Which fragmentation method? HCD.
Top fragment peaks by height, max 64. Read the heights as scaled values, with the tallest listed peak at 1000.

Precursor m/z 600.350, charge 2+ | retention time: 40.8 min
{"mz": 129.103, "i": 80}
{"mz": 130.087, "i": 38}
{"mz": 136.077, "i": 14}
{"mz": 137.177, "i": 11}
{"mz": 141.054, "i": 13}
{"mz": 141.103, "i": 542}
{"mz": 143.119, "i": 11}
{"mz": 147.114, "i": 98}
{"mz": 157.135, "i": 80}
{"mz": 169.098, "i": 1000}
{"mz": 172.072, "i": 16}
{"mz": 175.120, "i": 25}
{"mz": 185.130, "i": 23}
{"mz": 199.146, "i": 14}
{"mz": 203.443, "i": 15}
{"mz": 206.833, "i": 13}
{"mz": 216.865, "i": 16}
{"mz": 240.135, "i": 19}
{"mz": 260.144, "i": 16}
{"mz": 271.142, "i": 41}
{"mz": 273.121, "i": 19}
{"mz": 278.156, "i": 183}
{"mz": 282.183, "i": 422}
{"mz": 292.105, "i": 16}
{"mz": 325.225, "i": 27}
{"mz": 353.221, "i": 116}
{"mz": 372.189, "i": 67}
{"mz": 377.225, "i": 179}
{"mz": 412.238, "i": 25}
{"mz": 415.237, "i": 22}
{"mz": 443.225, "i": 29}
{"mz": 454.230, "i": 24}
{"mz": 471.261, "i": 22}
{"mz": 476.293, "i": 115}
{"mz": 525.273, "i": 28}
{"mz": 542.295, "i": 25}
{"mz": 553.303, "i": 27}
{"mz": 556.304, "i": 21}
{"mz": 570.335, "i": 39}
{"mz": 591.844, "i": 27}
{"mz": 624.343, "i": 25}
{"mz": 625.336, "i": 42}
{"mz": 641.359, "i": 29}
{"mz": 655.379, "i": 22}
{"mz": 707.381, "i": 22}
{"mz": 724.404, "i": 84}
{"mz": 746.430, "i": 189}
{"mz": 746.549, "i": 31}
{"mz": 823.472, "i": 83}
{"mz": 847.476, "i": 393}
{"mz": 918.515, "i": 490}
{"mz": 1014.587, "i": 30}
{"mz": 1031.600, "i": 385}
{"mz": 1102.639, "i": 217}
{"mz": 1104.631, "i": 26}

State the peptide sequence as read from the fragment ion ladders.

Precursor m/z 600.350, charge 2+, neutral mass 1198.685 Da.

y series, read from the C-terminus, starting from water plus a proton (19.018):
y1 147.114: +128.096 = K
y2 278.156: +131.042 = M
y3 377.225: +99.069 = V
y4 476.293: +99.068 = V
y 746.430: +270.137 = a gap that could be N + R
y 847.476: +101.046 = T
y 918.515: +71.039 = A
y 1031.600: +113.085 = L/I
y 1102.639: +71.039 = A
MH+ - last y ion: 97.05 = P

The b series goes from the N-terminus, and its starting value is a proton (1.007):
b2 169.098: +168.091 = a gap that could be A + P
b3 282.183: +113.085 = L/I
b4 353.221: +71.038 = A
b 625.336: +272.115 = unidentified residues
b 724.404: +99.068 = V
b 823.472: +99.068 = V
From the last b ion to the whole peptide (MH+ - H2O): 358.21 = unidentified residues

Between the cleavages of b 625.336 and y 746.430, by the precursor mass: 171.07 = a gap that could be G + N

The steps fix PALAT{171.07}VVVMK, where a mass stands for residues that they leave open. Each L may be isoleucine.

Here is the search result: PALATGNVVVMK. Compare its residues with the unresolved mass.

GN weighs 171.064, for the gap of 171.07.
The whole peptide comes to 1198.674 Da, against 1198.685 measured.

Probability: 99%
Labelled peaks: 169.098 b(2)+ | 141.103 a(2)+ | 918.515 y(9)+ | 282.183 b(3)+ | 847.476 y(8)+ | 1031.600 y(10)+ | 1102.639 y(11)+ | 746.430 y(7)+ | 278.156 y(2)+ | 377.225 y(3)+ | 353.221 b(4)+ | 476.293 y(4)+ | 147.114 y(1)+ | 724.404 b(8)+ | 823.472 b(9)+ | 129.103 y(1)-H2O+ | 157.135 internal AL-CO | 372.189 internal TGNV | 625.336 b(7)+ | 271.142 internal GNV | 130.087 y(1)-NH3+ | 325.225 a(4)+ | 185.130 internal AL | 415.237 y(8)-H2O++ | 707.381 b(8)-NH3+ | 273.121 internal TGN | 172.072 internal GN | 260.144 y(2)-H2O+ | 199.146 internal VV